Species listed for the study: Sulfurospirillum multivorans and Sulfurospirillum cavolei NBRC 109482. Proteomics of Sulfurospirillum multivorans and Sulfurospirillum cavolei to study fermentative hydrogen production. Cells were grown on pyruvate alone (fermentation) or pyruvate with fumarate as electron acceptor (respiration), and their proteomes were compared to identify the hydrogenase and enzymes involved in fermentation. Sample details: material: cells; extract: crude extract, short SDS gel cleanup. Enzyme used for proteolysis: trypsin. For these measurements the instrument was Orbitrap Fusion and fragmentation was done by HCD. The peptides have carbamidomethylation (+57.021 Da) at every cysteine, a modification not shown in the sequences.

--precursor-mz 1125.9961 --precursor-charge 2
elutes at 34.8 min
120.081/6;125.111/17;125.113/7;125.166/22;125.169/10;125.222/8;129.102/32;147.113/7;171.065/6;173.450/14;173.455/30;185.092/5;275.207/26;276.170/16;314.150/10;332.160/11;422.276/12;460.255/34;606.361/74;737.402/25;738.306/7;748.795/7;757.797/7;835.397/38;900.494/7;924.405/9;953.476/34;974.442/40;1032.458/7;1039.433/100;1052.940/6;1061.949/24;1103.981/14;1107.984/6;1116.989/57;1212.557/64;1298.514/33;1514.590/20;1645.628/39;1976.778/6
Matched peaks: y1 +K (147.113), y2 +K (275.207), y3 +F (422.276), y5 +PS (606.361), y6 +M (737.402), y8 +SE (953.476), y11 +GSD (1212.557), y15^2 (835.397), y17^2 +YD (974.442), b6 (738.306), b8 +SV (924.405), b9 +D (1039.433), b12 +GSD (1298.514), b14 +SE (1514.590), b14^2 (757.797), b15 +M (1645.628), b18 +PSF (1976.778), b19^2 +K (1052.940), y1-H2O (129.102), b14-H2O^2 (748.795), prec-H2O^2 (1116.989), int. PS (185.092), int. FK (276.170), int. PSF-H2O (314.150), int. PSF (332.160), int. PSFK (460.255), F immonium (120.081)
Proposed peptide: TSDYDRSVDGSDSEMPSFKK (prob. 99%)
Elemental formula: C93H143N25O38S | Calculated monoisotopic mass: 2249.9747 Da | Intensity explained: 81% | Protein: Outer membrane porin (SMUL_0926, A0AA86AMI0) | Position in protein: 179-198